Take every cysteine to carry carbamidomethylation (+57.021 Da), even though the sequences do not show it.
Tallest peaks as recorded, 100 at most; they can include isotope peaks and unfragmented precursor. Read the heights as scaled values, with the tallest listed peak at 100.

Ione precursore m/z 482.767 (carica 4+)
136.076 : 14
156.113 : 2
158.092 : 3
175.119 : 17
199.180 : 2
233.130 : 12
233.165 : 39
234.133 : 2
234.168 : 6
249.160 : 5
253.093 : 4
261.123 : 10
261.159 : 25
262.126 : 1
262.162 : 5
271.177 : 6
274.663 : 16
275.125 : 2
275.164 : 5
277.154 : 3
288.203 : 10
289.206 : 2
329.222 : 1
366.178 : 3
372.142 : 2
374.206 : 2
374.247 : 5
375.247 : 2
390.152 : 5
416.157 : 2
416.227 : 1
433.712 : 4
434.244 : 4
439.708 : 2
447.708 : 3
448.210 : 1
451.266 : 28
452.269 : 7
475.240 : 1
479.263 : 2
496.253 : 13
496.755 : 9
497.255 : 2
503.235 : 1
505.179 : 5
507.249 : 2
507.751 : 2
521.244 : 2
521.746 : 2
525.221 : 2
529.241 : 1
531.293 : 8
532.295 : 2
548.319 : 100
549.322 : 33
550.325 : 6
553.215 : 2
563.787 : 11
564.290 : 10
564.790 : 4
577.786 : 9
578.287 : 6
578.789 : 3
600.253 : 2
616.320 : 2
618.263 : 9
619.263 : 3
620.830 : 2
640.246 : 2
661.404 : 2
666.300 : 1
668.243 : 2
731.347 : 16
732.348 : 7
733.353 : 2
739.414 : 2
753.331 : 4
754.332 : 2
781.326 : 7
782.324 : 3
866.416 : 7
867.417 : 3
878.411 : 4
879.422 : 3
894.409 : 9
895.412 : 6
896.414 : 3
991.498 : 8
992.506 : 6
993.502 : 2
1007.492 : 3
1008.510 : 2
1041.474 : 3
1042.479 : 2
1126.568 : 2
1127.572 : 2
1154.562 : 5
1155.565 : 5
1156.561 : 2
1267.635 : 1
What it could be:
- LFILDHHDYLIPYLR (99%)
PTMs: none
Formula: C94H138N22O22
Theoretical neutral mass: 1927.0356 Da
Stretches of unproven order: L1-F2, L4-H6, H7-D8
Ions assigned:
548.319,y4
233.165,a2
549.322,y4 isotope
451.266,y3
261.159,b2
175.119,y1
274.663,y4++
136.076,Imm-Y
496.253,b8++
233.130,internal PY-CO
288.203,y2
261.123,internal PY
577.786,b9++
496.755,b8++ isotope
991.498,b8
531.293,y4-NH3
452.269,y3 isotope
992.506,b8 isotope
578.287,b9++ isotope
234.168,a2 isotope
550.325,y4 2nd isotope
271.177,y2-NH3
390.152,internal DHH
505.179,internal DHHD
262.162,b2 isotope
249.160,internal YL-CO
275.164,y4++ isotope
1155.565,b9 isotope
374.247,b3
1154.562,b9
253.093,internal DH
434.244,y3-NH3
158.092,y1-NH3
366.178,internal LDH
578.789,b9++ 2nd isotope
277.154,internal YL
532.295,y4-NH3 isotope
553.215,internal HHDY
497.255,b8++ 2nd isotope
275.125,internal HH
661.404,y5
1127.572,a9 isotope
416.157,internal HDY
234.133,internal PY-CO isotope
1126.568,a9
993.502,b8 2nd isotope
374.206,internal IPY
289.206,y2 isotope
375.247,b3 isotope
739.414,b6
479.263,internal ILDH
1156.561,b9 2nd isotope
1267.635,b10
529.241,internal HDYL
262.126,internal PY isotope
503.235,internal LDHH

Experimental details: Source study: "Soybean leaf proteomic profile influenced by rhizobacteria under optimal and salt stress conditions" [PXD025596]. organism=Glycine max. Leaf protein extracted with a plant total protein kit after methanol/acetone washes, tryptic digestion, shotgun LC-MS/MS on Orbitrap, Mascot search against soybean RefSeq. Protease used: trypsin. The spectra were recorded on Q Exactive HF.